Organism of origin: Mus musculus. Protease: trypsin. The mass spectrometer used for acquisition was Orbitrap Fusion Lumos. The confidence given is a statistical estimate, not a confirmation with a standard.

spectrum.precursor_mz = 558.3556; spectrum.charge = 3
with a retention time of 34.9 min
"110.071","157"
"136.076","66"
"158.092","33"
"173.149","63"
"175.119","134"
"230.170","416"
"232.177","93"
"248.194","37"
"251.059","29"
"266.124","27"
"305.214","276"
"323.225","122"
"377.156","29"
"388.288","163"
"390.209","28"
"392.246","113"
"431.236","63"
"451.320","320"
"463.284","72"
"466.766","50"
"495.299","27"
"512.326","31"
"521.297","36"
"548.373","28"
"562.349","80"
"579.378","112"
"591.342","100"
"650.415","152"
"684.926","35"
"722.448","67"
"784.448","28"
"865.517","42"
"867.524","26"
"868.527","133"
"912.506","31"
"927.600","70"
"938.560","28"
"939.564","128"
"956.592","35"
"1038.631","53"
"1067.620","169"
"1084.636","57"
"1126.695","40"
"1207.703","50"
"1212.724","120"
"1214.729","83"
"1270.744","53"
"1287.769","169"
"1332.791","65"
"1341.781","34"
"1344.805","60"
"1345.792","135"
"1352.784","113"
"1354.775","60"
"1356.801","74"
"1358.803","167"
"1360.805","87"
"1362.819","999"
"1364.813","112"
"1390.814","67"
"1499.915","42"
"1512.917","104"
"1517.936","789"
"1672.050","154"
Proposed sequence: (+304.21)-SAQK(+304.21)AQK(+304.21)
Chance of being right: 0.90
Modified residues: a TMTpro tag on the N-terminus, a TMTpro tag on K4 and a TMTpro tag on K7
Error: -0.2 ppm
Share of listed intensity explained: 17%
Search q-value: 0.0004
Observed mass: 1672.045 Da
Identified fragments: 451.320 y1 +K(+304.21), 579.378 y2 +Q, 650.415 y3 +A, 392.246 b1 +(+304.21)-S, 463.284 b2 +A, 591.342 b3 +Q, 512.326 b4(2+) +K(+304.21), 562.349 y2-17, 305.214 whole tag